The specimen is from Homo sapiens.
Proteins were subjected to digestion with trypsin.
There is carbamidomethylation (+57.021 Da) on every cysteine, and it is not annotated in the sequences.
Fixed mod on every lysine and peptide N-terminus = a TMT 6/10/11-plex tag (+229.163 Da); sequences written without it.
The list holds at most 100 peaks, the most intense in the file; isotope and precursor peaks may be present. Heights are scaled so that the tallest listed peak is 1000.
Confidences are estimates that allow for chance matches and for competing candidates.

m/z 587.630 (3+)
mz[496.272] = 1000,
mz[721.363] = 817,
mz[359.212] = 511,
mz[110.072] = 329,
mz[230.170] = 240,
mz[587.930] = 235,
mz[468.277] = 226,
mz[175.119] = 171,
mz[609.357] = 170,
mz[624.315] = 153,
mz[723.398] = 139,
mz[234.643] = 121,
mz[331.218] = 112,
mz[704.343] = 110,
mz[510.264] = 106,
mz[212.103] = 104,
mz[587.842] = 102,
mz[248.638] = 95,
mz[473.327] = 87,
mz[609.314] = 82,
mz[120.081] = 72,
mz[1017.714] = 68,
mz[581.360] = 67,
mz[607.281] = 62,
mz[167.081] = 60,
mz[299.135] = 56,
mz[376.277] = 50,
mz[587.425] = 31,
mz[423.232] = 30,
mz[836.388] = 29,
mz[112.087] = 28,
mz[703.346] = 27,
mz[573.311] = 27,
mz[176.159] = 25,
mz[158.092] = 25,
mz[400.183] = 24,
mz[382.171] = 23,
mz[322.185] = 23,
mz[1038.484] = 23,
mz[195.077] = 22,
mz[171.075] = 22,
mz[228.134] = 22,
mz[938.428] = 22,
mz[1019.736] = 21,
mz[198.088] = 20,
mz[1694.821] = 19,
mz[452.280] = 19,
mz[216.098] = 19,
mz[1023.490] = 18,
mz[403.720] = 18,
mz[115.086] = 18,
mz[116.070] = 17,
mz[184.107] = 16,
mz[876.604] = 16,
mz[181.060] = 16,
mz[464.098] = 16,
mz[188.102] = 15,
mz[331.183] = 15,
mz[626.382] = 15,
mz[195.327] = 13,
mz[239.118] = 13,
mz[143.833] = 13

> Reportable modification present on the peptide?
No reportable modification.

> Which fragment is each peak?
y1 (175.119), y2 (322.185), y3 (423.232), y4 (510.264), y5 (624.315), y6 (721.363), y7 (836.388), y9 (1038.484), b1 (359.212), b2 (496.272), b2++ (248.638), b3 (609.357), b4 (723.398), y1-NH3 (158.092), y5-NH3 (607.281), y6-H2O (703.346), b5-H2O++ (403.720), b7-NH3 (1023.490), a1 (331.218), a2 (468.277), a3 (581.360), int PN-CO (184.107), int NT-CO (188.102), int NT-H2O (198.088), int PN (212.103), int NT (216.098), int LN (228.134), int PNS (299.135), int PNST (400.183), imm(H) (110.072), imm(R-NH3) (112.087), imm(F) (120.081), tag ion (230.170)

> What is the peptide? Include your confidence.
EHLNTTDPNSTFR
Confidence: 0.99

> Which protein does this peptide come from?
Dual specificity protein kinase CLK1 (CLK1, P49759), residues 211 to 223.

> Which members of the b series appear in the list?
b1, b2, b3 and b4.

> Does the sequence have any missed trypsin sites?
It has none.

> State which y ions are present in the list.
y1, y2, y3, y4, y5, y6, y7 and y9.